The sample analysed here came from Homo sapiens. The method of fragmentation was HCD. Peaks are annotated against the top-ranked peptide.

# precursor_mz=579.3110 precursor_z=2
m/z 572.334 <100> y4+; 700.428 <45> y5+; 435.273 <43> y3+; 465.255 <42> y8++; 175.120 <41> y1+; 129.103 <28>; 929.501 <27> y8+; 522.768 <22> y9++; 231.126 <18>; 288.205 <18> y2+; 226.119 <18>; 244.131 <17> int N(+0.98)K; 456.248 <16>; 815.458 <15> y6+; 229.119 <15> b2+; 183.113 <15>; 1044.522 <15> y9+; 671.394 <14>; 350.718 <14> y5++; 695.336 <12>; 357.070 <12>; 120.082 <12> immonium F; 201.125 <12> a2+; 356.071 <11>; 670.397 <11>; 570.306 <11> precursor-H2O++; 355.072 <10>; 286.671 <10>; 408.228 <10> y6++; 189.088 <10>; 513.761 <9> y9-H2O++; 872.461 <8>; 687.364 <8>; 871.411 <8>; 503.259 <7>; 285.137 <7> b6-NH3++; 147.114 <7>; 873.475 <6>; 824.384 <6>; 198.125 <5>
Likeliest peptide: LDGGN(+0.98)KHFLR, 0.99
Chemical formula: C51H80N16O15
Monoisotopic mass: 1156.5989 Da
Share of listed intensity explained: 66%
Protein: Melanocyte protein PMEL (PMEL, P40967)
Observed mass: 1156.607 Da
Order not fixed by the main ion series: none